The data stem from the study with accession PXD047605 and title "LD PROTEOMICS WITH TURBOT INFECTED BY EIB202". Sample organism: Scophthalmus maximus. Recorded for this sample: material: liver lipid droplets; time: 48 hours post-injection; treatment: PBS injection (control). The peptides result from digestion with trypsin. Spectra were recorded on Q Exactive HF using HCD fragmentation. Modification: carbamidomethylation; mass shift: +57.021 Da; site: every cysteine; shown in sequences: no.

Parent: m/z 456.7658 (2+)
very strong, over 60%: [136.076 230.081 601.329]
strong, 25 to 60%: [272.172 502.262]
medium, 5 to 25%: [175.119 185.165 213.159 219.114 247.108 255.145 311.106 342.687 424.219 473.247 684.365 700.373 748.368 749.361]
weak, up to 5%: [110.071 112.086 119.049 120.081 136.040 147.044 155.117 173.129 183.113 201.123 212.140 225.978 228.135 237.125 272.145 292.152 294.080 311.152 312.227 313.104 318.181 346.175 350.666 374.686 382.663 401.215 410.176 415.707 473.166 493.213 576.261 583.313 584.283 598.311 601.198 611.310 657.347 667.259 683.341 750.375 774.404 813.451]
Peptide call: VLVQPSNR - probable
Modifications: none | Molecular formula: C39H69N13O12 | Error: -2.0 ppm | Share of listed intensity explained: 11% | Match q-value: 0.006 | Neutral mass: 911.517 Da | Order not shown by the fragments: P5-N7
What each peak is:
112.086	imm(R-NH3)
175.119	y1
185.165	a2
213.159	b2
237.125	y4++
292.152	y5-H2O++
312.227	b3
473.247	y4
584.283	y5-NH3
683.341	y6-NH3
700.373	y6
813.451	y7
Probable second peptide in the scan: YM(ox)VTEPR (2+, m/z 456.22): y2 272.172, b2 311.106, y3 401.215, b3 410.176, y4 502.262, y5 601.329, y6 748.368